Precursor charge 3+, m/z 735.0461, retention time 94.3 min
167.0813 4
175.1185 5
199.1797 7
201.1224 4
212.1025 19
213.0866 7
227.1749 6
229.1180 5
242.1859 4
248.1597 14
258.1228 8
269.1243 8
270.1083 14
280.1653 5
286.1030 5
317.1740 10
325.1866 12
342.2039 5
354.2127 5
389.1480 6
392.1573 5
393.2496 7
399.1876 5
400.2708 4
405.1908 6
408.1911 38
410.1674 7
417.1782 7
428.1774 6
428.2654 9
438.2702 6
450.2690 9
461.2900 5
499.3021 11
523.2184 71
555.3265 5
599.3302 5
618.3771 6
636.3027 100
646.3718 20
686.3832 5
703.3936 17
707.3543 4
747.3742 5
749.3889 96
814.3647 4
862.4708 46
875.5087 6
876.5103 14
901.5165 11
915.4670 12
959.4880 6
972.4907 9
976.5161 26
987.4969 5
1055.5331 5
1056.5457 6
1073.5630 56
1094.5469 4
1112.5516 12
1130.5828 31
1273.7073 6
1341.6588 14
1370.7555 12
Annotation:
- 248.16: y(2) +TK
- 408.19: y(3) +C(+57.02)
- 523.22: y(4) +D
- 636.30: y(5) +I
- 749.39: y(6) +L
- 862.47: y(7) +L
- 976.52: y(8) +N
- 1073.56: y(9) +P
- 242.19: b(2) +KI
- 428.27: b(3) +W
- 499.30: b(4) +A
- 646.37: b(5) +F
- 703.39: b(6) +G
- 915.47: b(8) +PD
- 972.49: b(9) +G
- 1341.66: b(13)
- 959.49: y(8)-17
- 1056.55: y(9)-17
- 1055.53: b(10)-18
- 1112.55: b(11)-18
- 400.27: a(3)
- 618.38: a(5)
- 199.18: internal LL-28
- 201.12: internal ID-28
- 212.10: internal PN
- 213.09: internal PD
- 227.17: internal LL
- 229.12: internal ID
- 258.12: internal WA
- 269.12: internal GPN
- 270.11: internal GPD
- 325.19: internal PNL
- 342.20: internal LID
- 389.15: internal IDC(+57.02)
- 405.19: internal WAF
- 417.18: internal FGPD
- 428.18: internal PDGTG
- 438.27: internal PNLL
Top hit: KIWAFGPDGTGPNLLIDC(+57.02)TK, secure, 99%
Modified residues: carbamidomethylation on C18
Calculated monoisotopic mass: 2202.1143 Da
Precursor error: +1.0 ppm
Intensity explained: 79%
Backbone bonds with an ion: 15 of 19
Protein match: Tr-type G domain-containing protein (g.30606, A0A1B6FPH2)
Location: 664-683
Neutral mass: 2202.116 Da
Residues whose order the peaks leave open: K1-I2, P7-D8, T10-G11, T19-K20

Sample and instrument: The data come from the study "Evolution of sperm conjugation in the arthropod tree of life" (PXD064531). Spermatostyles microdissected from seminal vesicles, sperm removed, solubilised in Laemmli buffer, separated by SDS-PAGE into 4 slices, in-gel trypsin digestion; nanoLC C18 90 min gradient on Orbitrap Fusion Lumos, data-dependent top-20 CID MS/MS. Conditions of this sample: organism: Cuerna striata; material: spermatostyles (pooled from several males); extract: SDS-PAGE gel slice, in-gel tryptic digest; fraction: gel slice 2. The protein sample was treated with trypsin for digestion. The peptides were measured on Orbitrap Fusion Lumos.